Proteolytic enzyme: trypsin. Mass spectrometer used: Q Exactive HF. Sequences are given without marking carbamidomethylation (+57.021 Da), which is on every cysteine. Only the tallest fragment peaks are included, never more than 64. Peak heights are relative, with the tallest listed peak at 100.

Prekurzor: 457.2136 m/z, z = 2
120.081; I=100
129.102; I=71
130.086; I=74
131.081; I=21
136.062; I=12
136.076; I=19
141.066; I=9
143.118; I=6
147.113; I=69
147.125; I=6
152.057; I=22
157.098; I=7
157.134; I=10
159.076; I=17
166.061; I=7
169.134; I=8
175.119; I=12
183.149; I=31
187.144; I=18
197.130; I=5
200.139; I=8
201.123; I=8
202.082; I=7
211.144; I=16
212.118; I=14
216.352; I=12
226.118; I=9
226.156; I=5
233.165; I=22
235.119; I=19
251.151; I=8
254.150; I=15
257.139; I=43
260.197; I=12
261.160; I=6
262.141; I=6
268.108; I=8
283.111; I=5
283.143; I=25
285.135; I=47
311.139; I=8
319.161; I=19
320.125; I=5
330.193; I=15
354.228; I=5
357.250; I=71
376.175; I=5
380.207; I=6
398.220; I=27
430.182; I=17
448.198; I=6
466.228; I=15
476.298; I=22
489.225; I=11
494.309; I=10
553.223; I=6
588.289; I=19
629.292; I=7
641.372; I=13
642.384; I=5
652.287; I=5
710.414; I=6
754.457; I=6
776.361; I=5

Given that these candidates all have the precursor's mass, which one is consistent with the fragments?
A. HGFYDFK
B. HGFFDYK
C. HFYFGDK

HFYFGDK, candidate C. Matched b and y ions stand at 2 for A, 3 for B and 9 for C.

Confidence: 99%
Peak identities: F immonium = 120.081, y1-NH3 = 130.086, y1-H2O = 129.102, y1 = 147.113, b2 = 285.135, a2 = 257.139, Y immonium = 136.076, y3 = 319.161, y4 = 466.228, y5 = 629.292, y2 = 262.141, b3 = 448.198, internal FGD = 320.125, b5 = 652.287, y6 = 776.361